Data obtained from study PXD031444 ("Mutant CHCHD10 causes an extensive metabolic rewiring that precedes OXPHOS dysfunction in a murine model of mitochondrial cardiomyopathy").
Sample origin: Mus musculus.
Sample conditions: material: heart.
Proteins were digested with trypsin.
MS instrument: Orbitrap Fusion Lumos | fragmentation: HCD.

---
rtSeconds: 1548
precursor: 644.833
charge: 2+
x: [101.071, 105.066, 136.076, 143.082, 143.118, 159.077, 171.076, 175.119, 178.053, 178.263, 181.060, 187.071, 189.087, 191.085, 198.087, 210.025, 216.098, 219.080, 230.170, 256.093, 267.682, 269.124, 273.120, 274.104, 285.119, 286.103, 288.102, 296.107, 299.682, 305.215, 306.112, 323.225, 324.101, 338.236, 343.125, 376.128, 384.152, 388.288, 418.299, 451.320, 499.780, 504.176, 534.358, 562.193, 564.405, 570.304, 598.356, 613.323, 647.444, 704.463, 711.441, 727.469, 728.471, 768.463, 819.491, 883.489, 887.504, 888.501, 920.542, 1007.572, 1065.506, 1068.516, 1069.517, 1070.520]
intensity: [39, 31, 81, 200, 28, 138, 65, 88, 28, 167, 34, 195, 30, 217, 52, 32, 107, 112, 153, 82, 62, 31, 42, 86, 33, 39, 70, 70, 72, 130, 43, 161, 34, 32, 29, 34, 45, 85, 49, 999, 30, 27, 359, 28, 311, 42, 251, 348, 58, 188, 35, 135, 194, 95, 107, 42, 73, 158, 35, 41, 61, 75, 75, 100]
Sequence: DASQC[Carbamidomethyl]YIK[TMTpro] [0.99]
Modifications: carbamidomethylation on C5 and a TMTpro tag on K8
Explained intensity: 34%
Backbone bonds with an ion: 6 of 7
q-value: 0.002
Taxon: Mus musculus
Neutral mass: 1287.651 Da
Stretches of unproven order: D1-A2
Peak identities: immonium Q (101.071) | immonium Y (136.076) | a(2) (159.077) | b(2) (187.071) | b(3)-H2O (256.093) | b(3) (274.104) | cleaved tag (305.215) | int. SQC[Carbamidomethyl] (376.128) | b(4)-H2O (384.152) | y(1) (451.320) | b(5) (562.193) | y(2) (564.405) | y(3) (727.469) | y(4) (887.504)